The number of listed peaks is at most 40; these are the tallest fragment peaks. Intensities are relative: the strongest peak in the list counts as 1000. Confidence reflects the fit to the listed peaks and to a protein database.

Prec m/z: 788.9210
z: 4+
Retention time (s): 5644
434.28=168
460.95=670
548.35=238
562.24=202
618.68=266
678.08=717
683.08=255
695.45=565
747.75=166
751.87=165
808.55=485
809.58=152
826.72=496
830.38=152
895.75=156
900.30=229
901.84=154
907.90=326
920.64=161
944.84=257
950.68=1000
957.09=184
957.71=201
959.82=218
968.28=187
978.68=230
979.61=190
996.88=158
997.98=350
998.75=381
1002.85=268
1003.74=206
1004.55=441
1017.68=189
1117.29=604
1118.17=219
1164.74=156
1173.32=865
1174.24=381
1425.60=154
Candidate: no reliable match
Neutral mass: 3151.655 Da

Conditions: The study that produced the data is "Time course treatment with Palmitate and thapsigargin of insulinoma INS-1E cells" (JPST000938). The specimen is from Rattus rattus. Proteins were digested with trypsin. The measurements used LTQ Orbitrap Velos as the mass spectrometer and CID for fragmentation. Expect fragment mass errors of up to 0.5 m/z.